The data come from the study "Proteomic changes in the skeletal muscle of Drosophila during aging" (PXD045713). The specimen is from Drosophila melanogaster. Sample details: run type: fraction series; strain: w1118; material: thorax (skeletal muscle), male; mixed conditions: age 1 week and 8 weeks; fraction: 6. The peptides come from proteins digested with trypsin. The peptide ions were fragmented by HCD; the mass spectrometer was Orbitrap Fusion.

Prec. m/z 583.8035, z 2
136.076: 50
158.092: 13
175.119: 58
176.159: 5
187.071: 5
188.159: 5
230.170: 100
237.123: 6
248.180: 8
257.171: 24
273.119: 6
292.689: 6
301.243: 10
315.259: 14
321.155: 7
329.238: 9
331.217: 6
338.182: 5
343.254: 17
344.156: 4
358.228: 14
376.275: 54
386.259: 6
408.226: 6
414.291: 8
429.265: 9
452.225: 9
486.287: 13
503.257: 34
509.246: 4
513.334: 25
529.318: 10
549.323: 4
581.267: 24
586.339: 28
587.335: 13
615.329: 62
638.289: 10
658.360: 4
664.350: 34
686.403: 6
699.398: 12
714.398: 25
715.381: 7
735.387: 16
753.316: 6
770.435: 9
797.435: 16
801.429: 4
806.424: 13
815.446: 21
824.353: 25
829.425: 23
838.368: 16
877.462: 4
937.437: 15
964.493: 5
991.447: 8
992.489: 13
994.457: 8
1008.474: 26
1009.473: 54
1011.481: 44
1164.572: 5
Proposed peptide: (+229.16)-IAGDENYR, probability 99%
Modifications: a TMT 6/10/11-plex tag on the N-terminus | Matched intensity: 37% | Backbone bonds with an ion: 6 of 7 | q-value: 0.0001 | Protein match: Karst, isoform E (kst, A8JNJ6) | Observed mass: 1165.592 Da
Peaks accounted for:
  175.119 y1
  338.182 y2
  452.225 y3
  581.267 y4
  753.316 y6
  824.353 y7
  343.254 b1
  414.291 b2
  586.339 b4
  715.381 b5
  829.425 b6
  992.489 b7
  158.092 y1-NH3
  321.155 y2-NH3
  315.259 a1
  801.429 a6
  964.493 a7
  136.076 Y immonium
  230.170 tag ion
Looks chimeric with: (+229.16)-QAGEVTYADAHK(+229.16) [z=3] - y1 376.275, b2 429.265, b3 486.287, y2 513.334, b4 615.329, y4 699.398, b5 714.398, y5 770.435, b6 815.446, b9 1164.572